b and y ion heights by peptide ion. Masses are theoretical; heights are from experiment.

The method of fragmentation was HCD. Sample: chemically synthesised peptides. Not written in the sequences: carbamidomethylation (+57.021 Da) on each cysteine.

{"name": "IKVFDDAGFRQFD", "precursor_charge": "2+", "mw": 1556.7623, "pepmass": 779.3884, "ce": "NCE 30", "mz_values": [1444.686, 1316.591, 1277.664, 1217.522, 1149.605, 1070.454, 993.504, 955.427, 846.436, 840.400, 789.414, 769.363, 722.846, 718.377, 712.870, 712.341, 658.799, 639.336, 609.265, 603.350, 575.306, 565.273, 488.323, 409.172, 341.255, 281.113, 242.186, 134.045], "intensity_values": [2, 100, 1, 100, 2, 43, 2, 44, 1, 51, 3, 25, 51, 6, 8, 6, 1, 6, 1, 11, 1, 9, 6, 2, 52, 3, 73, 2], "ann": ["y12", "y11", "b11", "y10", "b10", "y9", "b9", "y8", "b8", "y7", "b7", "y6", "y12^2", "b6", "b12^2", "y5", "y11^2", "b11^2", "y10^2", "b5", "b10^2", "y4", "b4", "y3", "b3", "y2", "b2", "y1"]}

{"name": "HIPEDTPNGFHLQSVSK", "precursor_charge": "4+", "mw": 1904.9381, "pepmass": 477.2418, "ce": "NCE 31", "mz_values": [1116.580, 798.447, 693.320, 661.388, 607.320, 592.273, 558.793, 548.304, 501.772, 420.245, 405.216, 399.727, 251.150, 234.145, 147.113], "intensity_values": [6, 15, 10, 18, 48, 28, 24, 18, 11, 13, 42, 7, 100, 30, 26], "ann": ["y10", "y7", "b6", "y6", "y11^2", "b5", "y10^2", "y5", "y9^2", "y4", "y11^3", "y7^2", "b2", "y2", "y1"]}

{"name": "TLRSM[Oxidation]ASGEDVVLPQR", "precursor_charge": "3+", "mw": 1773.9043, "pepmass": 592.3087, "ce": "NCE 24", "mz_values": [1375.689, 1262.604, 1163.536, 1064.468, 1012.542, 955.521, 949.441, 826.478, 820.398, 780.894, 736.874, 711.451, 688.348, 676.345, 631.806, 612.383, 605.308, 582.272, 532.737, 513.314, 506.775, 475.224, 410.703, 400.230, 382.192, 371.240, 356.229, 338.676, 306.695, 257.161, 215.139, 200.619, 175.119], "intensity_values": [2, 7, 17, 29, 3, 1, 8, 16, 5, 3, 1, 12, 8, 8, 22, 100, 3, 56, 63, 64, 1, 9, 3, 74, 3, 2, 4, 1, 4, 6, 3, 9, 3], "ann": ["b13", "b12", "b11", "b10", "y9", "y8", "b9", "y7", "b8", "y14^2", "b14^2", "y6", "b13^2", "b6", "b12^2", "y5", "b5", "b11^2", "b10^2", "y4", "y9^2", "b9^2", "b8^2", "y3", "b7^2", "b3", "y6^2", "b6^2", "y5^2", "y4^2", "b2", "y3^2", "y1"]}

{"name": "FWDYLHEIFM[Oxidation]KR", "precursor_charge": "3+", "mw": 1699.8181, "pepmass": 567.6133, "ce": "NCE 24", "mz_values": [991.431, 976.503, 839.444, 777.382, 710.402, 684.342, 626.829, 612.245, 597.318, 552.761, 545.297, 496.219, 488.755, 450.249, 449.182, 431.698, 420.226, 355.705, 334.155, 175.119], "intensity_values": [1, 1, 2, 36, 2, 100, 11, 1, 3, 1, 4, 2, 5, 1, 3, 1, 1, 1, 16, 2], "ann": ["b7", "y7", "y6", "y11^2", "y5", "y10^2", "y9^2", "b4", "y4", "b8^2", "y8^2", "b7^2", "y7^2", "y3", "b3", "b6^2", "y6^2", "y5^2", "b2", "y1"]}

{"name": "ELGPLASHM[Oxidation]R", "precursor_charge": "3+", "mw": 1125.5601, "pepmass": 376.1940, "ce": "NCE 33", "mz_values": [730.366, 617.282, 546.245, 459.213, 442.724, 414.213, 397.208, 365.687, 322.154, 309.145, 273.626, 243.134, 230.110, 175.119], "intensity_values": [45, 100, 74, 24, 63, 52, 4, 71, 21, 63, 34, 5, 18, 39], "ann": ["y6", "y5", "y4", "y3", "y8^2", "y7^2", "b4", "y6^2", "y2", "y5^2", "y4^2", "b2", "y3^2", "y1"]}

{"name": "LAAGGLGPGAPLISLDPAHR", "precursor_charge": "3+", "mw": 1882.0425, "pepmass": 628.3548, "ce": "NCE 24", "mz_values": [1403.789, 1343.743, 1175.678, 1118.632, 1088.646, 1021.579, 975.562, 908.495, 885.487, 862.478, 854.973, 849.968, 814.449, 795.411, 785.939, 765.425, 757.428, 708.379, 700.886, 694.388, 672.375, 623.849, 595.295, 559.819, 540.314, 483.293, 480.268, 454.751, 398.209, 383.215, 370.208, 354.693, 313.187, 312.178, 298.151, 256.166, 240.638, 185.128, 175.119], "intensity_values": [1, 1, 1, 13, 2, 1, 8, 6, 6, 1, 1, 28, 26, 20, 12, 11, 12, 7, 100, 2, 61, 3, 13, 20, 8, 18, 32, 4, 7, 4, 16, 1, 5, 1, 2, 11, 7, 35, 3], "ann": ["b16", "y13", "b14", "y10", "b13", "y9", "b12", "y8", "y19^2", "b11", "b19^2", "y18^2", "y17^2", "y7", "y16^2", "b10", "y15^2", "y6", "y14^2", "b9", "y13^2", "y12^2", "y5", "y10^2", "b7", "b6", "y4", "y8^2", "y7^2", "y3", "b5", "y6^2", "b4", "y2", "y5^2", "b3", "y4^2", "b2", "y1"]}

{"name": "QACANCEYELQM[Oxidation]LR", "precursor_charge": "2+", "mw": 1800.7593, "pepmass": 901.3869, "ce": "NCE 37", "mz_values": [1602.671, 1442.640, 1371.603, 1257.560, 1097.530, 968.487, 805.424, 676.381, 563.297, 545.214, 435.238, 431.171, 360.134, 288.203, 200.103, 175.119], "intensity_values": [5, 6, 15, 24, 26, 54, 48, 67, 57, 11, 42, 11, 81, 57, 77, 100], "ann": ["y12", "y11", "y10", "y9", "y8", "y7", "y6", "y5", "y4", "b5", "y3", "b4", "b3", "y2", "b2", "y1"]}

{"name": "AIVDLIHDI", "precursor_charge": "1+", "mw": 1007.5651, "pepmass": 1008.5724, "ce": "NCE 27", "mz_values": [877.478, 824.451, 762.451, 725.383, 625.392, 610.356, 512.308, 497.272, 399.224, 384.188, 284.197], "intensity_values": [38, 8, 30, 7, 23, 9, 43, 17, 24, 100, 3], "ann": ["b8", "y7", "b7", "y6", "b6", "y5", "b5", "y4", "b4", "y3", "b3"]}

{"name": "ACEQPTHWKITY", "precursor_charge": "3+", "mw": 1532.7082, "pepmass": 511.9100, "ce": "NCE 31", "mz_values": [1045.547, 948.494, 847.446, 731.843, 710.387, 651.828, 523.277, 474.751, 424.227, 283.129, 232.075, 182.081], "intensity_values": [52, 8, 21, 25, 19, 29, 77, 6, 22, 100, 70, 53], "ann": ["y8", "y7", "y6", "y11^2", "y5", "y10^2", "y8^2", "y7^2", "y6^2", "y2", "b2", "y1"]}